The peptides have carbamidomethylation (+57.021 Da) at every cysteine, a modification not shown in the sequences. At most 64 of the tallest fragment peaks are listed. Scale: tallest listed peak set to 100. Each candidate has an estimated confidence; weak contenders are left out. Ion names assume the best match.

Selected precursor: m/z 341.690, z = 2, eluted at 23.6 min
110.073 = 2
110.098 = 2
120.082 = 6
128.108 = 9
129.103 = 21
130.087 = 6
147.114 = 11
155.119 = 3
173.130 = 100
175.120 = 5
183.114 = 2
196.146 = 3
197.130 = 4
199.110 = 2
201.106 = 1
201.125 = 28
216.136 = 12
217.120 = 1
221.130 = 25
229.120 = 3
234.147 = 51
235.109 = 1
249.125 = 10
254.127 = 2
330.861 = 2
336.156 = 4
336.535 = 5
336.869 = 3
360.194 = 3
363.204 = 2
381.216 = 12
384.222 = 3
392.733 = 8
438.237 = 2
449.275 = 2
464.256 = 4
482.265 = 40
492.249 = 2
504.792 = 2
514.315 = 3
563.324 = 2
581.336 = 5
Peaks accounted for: y1 +K 147.114 | y2 +S 234.147 | y3 +F 381.216 | y4 +T 482.265 | y5 +V 581.336 | b2 +TV 201.125 | y1-H2O 129.103 | y1-NH3 130.087 | y2-H2O 216.136 | y2-NH3 217.120 | y3-H2O 363.204 | y4-H2O 464.256 | y5-H2O 563.324 | b2-H2O 183.114 | a2 173.130 | internal TF-CO 221.130 | internal FS 235.109 | internal TF 249.125 | internal TFS 336.156 | immonium F 120.082
Assignment: TVTFSK
Conf.: very likely, 90%
Other contenders: none
Chemical formula: C31H51N7O10
Theoretical neutral mass: 681.3697 Da
Backbone bonds with an ion: 5 of 5
Neutral mass: 681.365 Da
Residues whose order the peaks leave open: none

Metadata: The sample was taken from Homo sapiens. Cleaved with trypsin. Ion dissociation was performed by HCD.